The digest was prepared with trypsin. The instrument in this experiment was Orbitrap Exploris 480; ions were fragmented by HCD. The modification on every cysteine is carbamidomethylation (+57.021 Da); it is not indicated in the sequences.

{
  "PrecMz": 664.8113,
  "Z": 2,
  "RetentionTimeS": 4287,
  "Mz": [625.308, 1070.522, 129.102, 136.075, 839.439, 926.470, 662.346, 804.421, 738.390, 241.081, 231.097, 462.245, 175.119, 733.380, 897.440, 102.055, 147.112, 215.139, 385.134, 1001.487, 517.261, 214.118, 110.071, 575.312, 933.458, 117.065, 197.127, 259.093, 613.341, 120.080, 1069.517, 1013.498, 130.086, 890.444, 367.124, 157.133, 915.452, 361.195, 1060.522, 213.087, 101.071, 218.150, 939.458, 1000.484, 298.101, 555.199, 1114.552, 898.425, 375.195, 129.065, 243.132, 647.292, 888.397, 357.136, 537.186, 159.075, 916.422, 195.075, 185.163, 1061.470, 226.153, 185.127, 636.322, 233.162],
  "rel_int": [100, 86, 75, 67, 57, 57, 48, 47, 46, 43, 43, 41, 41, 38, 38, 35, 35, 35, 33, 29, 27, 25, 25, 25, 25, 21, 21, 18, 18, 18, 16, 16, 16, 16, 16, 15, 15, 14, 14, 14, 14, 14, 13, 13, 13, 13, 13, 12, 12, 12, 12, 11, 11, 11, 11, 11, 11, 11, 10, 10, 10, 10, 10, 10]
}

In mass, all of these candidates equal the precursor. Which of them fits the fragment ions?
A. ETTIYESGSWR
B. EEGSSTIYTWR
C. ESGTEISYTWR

EEGSSTIYTWR, option B.

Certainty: very strong
What each peak is:
y4 625.308
y9 1070.522
imm Y 136.075
y6 839.439
y7 926.470
y5 738.390
b2-H2O 241.081
a2 231.097
y3 462.245
y1 175.119
a1 102.055
int(TI) 215.139
b4-H2O 385.134
int(TI-H2O) 197.127
b2 259.093
y8 1013.498
y2 361.195
b3-H2O 298.101